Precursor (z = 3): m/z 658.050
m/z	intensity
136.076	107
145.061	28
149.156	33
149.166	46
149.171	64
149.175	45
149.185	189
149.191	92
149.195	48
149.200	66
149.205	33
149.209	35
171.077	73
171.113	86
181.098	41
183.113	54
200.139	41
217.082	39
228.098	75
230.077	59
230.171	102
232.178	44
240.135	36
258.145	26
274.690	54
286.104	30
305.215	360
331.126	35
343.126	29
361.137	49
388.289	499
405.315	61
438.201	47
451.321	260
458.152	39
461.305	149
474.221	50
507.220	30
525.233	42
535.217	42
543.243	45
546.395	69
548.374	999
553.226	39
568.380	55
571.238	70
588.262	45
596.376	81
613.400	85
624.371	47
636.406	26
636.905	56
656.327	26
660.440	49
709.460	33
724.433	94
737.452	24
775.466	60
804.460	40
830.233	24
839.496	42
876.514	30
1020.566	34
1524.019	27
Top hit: IGSTDNIK(tmtpro)YQPK(tmtpro)
Confidence: 99%
Intensity explained: 46% | Bonds covered: 8 of 11 | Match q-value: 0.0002 | From protein: Microtubule-associated protein 2 (Map2, P20357) | Taxon: Mus musculus
Explained peaks: 136.076 immonium Y; 171.113 b(2); 240.135 b(3)-H2O; 258.145 b(3); 274.690 y(2)²⁺; 305.215 intact tag; 331.126 int(TDN); 361.137 int(GSTD); 451.321 y(1); 474.221 b(5); 548.374 y(2); 571.238 b(6)-NH3; 588.262 b(6); 636.406 y(5)²⁺; 660.440 int(NIK(tmtpro)); 709.460 int(IK(tmtpro)Y); 724.433 int(K(tmtpro)YQ); 775.466 int(DNIK(tmtpro)); 839.496 y(4)

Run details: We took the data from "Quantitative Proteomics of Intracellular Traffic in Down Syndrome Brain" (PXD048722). The sample was taken from Mus musculus. Sample details: strain: Ts65Dn x B6C3F1 offspring; material: cerebral cortex synaptic fraction; extract: Triton-insoluble synaptic fraction. Digested with trypsin. For these measurements the instrument was Orbitrap Fusion.